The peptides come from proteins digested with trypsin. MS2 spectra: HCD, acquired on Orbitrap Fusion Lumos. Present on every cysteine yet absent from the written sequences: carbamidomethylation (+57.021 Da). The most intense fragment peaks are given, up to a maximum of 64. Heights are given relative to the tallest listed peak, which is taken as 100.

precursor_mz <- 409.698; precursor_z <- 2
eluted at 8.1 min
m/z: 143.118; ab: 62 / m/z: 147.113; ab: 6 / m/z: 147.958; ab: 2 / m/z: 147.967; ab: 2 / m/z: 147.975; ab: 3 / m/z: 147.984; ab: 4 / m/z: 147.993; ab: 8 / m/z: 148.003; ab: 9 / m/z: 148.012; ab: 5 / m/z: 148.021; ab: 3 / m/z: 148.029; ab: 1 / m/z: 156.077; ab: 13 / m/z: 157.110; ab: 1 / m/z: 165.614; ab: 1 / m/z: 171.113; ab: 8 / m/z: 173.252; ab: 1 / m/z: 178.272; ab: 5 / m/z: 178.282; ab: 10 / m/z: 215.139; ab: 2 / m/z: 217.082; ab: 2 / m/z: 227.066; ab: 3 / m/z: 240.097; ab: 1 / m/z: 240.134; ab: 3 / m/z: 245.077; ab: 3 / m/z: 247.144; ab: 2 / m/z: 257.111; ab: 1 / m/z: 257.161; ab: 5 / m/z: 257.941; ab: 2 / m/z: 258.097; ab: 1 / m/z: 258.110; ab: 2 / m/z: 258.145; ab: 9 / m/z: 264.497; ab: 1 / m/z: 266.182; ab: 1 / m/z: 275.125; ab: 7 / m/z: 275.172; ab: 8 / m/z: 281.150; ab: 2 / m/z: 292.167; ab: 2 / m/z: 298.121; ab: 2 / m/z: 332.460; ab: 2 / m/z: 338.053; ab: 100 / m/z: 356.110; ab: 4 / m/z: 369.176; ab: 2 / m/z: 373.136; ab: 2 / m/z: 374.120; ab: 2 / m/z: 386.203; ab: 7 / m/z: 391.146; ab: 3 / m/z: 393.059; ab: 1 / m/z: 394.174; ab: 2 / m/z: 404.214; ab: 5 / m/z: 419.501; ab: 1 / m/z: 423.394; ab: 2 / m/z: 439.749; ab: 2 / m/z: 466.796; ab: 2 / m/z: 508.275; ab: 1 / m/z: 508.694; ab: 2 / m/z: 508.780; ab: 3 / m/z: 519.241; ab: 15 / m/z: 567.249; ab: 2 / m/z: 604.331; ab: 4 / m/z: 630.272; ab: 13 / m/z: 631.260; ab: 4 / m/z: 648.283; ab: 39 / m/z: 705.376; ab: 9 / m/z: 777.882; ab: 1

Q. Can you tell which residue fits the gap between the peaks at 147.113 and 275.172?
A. Here the gap is 128.059, a match for glutamine (Q) with its residue mass of 128.059.

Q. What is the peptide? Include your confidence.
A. GLEDEQK
Reliability: firm, 98%
Runners-up: none in contention

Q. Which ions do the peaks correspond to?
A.
143.118	a2
147.113	y1
171.113	b2
217.082	int(ED-CO)
227.066	int(ED-H2O)
240.097	int(EQ-H2O)
245.077	int(ED)
257.161	y2-H2O
258.110	int(EQ)
258.145	y2-NH3
275.172	y2
356.110	int(EDE-H2O)
373.136	int(DEQ)
374.120	int(EDE)
386.203	y3-H2O
404.214	y3
519.241	y4
630.272	y5-H2O
631.260	y5-NH3
648.283	y5